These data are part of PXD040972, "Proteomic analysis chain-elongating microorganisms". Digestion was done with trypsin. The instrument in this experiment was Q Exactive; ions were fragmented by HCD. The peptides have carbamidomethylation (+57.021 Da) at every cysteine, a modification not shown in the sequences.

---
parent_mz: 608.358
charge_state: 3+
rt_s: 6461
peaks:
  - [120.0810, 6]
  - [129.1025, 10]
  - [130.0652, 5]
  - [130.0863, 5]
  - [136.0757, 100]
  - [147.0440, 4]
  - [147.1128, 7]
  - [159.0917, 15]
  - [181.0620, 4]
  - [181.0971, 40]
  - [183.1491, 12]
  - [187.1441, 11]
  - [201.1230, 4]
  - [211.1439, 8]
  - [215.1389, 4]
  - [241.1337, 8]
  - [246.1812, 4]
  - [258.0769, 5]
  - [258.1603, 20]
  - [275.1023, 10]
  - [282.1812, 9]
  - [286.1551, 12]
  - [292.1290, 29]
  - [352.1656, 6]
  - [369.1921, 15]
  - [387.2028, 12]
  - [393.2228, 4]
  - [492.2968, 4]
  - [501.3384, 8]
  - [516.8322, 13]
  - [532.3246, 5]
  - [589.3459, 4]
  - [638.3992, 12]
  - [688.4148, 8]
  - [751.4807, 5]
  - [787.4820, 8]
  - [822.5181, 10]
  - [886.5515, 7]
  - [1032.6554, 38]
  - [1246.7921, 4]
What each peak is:
147.1128,y1 +K
246.1812,y2 +V
501.3384,y5 +GVV
638.3992,y6 +H
751.4807,y7 +I
822.5181,y8 +A
1032.6554,y10 +PL
516.8322,y10^2+
1246.7921,y12 +TI
292.1290,b2 +YQ
129.1025,y1-18
130.0863,y1-17
275.1023,b2-17
183.1491,internal-IP-28
187.1441,internal-TI-28
201.1230,internal-VT
211.1439,internal-IP
215.1389,internal-TI
258.1603,internal-WV-28
282.1812,internal-PLA
286.1551,internal-WV
369.1921,internal-WVT-18
387.2028,internal-WVT
393.2228,internal-HGVV
532.3246,internal-PLAIH
589.3459,internal-PLAIHG
136.0757,imm Y
159.0917,imm W
Peptide call: YQWVTIPLAIHGVVVK [99%]
Explained intensity: 79%
Measured neutral mass: 1822.052 Da
Residues the ladder does not order: Y1-Q2, W3-V4, T5-I6, P7-L8, G12-V14